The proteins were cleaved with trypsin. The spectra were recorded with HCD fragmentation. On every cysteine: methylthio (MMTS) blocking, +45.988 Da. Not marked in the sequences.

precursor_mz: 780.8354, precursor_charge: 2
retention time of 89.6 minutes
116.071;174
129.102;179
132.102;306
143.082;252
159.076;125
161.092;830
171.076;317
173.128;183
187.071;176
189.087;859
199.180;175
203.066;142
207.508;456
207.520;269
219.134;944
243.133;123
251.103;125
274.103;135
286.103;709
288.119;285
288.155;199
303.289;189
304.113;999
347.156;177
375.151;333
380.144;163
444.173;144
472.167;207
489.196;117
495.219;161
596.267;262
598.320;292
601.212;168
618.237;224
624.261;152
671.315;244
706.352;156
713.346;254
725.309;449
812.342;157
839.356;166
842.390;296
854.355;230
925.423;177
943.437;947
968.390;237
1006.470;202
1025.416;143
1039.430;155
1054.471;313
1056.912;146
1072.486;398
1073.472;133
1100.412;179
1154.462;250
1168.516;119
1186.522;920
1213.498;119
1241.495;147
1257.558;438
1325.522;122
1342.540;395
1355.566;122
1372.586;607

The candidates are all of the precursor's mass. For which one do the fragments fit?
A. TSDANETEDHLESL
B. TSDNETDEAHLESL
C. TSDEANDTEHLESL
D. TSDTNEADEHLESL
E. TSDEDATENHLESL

Chosen: A (TSDANETEDHLESL).

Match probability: 0.99
Annotation: [(132.102, "y(1)"), (159.076, "internal-DA-CO"), (161.092, "a(2)"), (171.076, "b(2)-H2O"), (187.071, "internal-DA"), (189.087, "b(2)"), (203.066, "internal-SD"), (219.134, "y(2)"), (243.133, "internal-LE"), (274.103, "internal-SDA"), (286.103, "b(3)-H2O"), (304.113, "b(3)"), (347.156, "a(4)"), (375.151, "b(4)"), (472.167, "b(5)-NH3"), (489.196, "b(5)"), (495.219, "internal-EDHL"), (598.320, "y(5)"), (601.212, "b(6)-NH3"), (618.237, "b(6)"), (713.346, "y(6)"), (842.390, "y(7)"), (925.423, "y(8)-H2O"), (943.437, "y(8)"), (1054.471, "y(9)-H2O"), (1072.486, "y(9)"), (1100.412, "b(10)"), (1168.516, "y(10)-H2O"), (1186.522, "y(10)"), (1213.498, "b(11)"), (1257.558, "y(11)"), (1325.522, "b(12)-NH3"), (1342.540, "b(12)"), (1355.566, "y(12)-NH3"), (1372.586, "y(12)")]